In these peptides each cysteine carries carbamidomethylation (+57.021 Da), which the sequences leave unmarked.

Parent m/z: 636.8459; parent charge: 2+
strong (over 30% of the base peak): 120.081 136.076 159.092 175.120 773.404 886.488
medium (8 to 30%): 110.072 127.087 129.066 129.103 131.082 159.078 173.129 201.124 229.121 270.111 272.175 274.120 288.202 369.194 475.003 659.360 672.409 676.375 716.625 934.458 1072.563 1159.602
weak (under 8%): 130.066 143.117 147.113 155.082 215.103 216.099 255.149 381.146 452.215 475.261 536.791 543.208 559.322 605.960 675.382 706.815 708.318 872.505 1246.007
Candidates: {"LSWLNGQWIR": "very high, 99%"}
Mods: none | Molecular formula: C60H89N17O14 | Monoisotopic mass: 1271.6775 Da | Precursor mass error: -0.2 ppm | Intensity explained: 52% | Bond coverage: 7 of 9 | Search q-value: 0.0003 | From protein: Glutamate--tRNA ligase (gltX, Q9XCL6) | Position in protein: 318-327 | Organism: Pseudomonas aeruginosa | Residues whose order the peaks leave open: G6-W8
Labelled peaks: 175.120 = y1 | 288.202 = y2 | 659.360 = y5 | 773.404 = y6 | 886.488 = y7 | 1072.563 = y8 | 536.791 = y8 2+ | 1159.602 = y9 | 201.124 = b2 | 369.194 = b3-H2O | 173.129 = a2 | 274.120 = internal SW | 159.092 = W immonium

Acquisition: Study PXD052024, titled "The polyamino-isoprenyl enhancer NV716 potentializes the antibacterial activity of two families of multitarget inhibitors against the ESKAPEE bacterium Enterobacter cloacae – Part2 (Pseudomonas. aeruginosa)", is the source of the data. The sample derives from Pseudomonas aeruginosa BWHPSA046. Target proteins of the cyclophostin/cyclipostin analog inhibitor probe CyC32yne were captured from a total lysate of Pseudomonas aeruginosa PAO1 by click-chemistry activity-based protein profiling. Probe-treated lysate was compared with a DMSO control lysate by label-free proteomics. Recorded for this sample: strain: PAO1; material: total cell lysate; extract: streptavidin enrichment of desthiobiotin-clicked proteins. enzyme=trypsin. Instrument of acquisition: Q Exactive Plus. Note that fragments of known charge are reported as if singly charged.